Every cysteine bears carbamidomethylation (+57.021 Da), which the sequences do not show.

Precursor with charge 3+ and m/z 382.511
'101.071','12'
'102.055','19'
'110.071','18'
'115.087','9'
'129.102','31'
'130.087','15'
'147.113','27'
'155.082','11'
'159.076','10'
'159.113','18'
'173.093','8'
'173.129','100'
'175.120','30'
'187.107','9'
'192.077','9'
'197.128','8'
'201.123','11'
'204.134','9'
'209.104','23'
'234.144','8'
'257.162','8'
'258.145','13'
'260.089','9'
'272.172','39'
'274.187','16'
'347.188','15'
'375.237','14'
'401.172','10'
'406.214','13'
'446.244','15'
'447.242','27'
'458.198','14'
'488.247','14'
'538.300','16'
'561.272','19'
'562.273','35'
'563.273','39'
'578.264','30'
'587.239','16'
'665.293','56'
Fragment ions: [(175.120, "y1"), (272.172, "y2"), (488.247, "y4"), (401.172, "b3"), (458.198, "b4"), (587.239, "b5"), (102.055, "immonium E")]
Best match: REDGEASEPR, almost certain, 99%
Modified residues: none
Chemical formula: C44H72N16O20
Theoretical neutral mass: 1144.5109 Da
Share of listed intensity explained: 18%
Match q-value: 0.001
Measured neutral mass: 1144.511 Da

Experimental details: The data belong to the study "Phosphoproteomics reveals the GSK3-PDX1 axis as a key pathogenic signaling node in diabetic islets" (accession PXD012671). The study's record names Homo sapiens and Mus musculus. Protease used: trypsin. Tandem mass spectra were obtained on Q Exactive by means of HCD fragmentation.